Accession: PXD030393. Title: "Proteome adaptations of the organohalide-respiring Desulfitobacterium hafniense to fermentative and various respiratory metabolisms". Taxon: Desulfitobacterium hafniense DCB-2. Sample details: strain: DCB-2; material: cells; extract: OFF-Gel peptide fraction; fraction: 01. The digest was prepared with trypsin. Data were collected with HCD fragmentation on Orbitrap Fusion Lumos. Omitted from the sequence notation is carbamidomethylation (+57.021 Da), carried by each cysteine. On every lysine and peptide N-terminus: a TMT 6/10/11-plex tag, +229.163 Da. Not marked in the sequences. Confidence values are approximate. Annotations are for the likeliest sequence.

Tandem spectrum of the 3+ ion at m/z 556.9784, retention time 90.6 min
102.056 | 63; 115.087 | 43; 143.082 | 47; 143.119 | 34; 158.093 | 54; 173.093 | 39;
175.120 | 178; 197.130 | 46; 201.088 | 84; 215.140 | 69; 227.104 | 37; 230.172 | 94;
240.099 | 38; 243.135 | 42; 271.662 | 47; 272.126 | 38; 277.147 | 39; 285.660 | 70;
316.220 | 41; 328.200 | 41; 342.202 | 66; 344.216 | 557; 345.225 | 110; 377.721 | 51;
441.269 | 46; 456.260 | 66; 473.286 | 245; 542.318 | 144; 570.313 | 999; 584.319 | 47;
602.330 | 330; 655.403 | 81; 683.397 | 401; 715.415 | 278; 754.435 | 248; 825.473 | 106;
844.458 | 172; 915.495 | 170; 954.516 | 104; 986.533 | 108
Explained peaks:
175.120  y(1)+
345.225  y(3)+
473.286  y(4)+
602.330  y(5)+
715.415  y(6)+
844.458  y(7)+
915.495  y(8)+
986.533  y(9)+
344.216  b(1)+
441.269  b(2)+
570.313  b(3)+
683.397  b(4)+
754.435  b(5)+
825.473  b(6)+
954.516  b(7)+
158.093  y(1)-NH3+
328.200  y(3)-NH3+
456.260  y(4)-NH3+
584.319  y(5)-H2O+
316.220  a(1)+
542.318  a(3)+
655.403  a(4)+
115.087  internal AA-CO
143.082  internal AA
173.093  internal AE-CO
201.088  internal AE
215.140  internal EI-CO
227.104  internal PE
243.135  internal EI
272.126  internal AAE
102.056  imm E
230.172  cleaved tag
Best match: NPEIAAEIEQGIR - confident
Mods: only the fixed ones
Elemental formula: C69[13C]4H122N19[15N]O24
Precursor mass error: +5.3 ppm
Matched intensity: 93%
Bonds covered: 11 of 12
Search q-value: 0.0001
Protein's organism: Desulfitobacterium hafniense
Precursor neutral mass: 1667.913 Da
Stretches of unproven order: G11-I12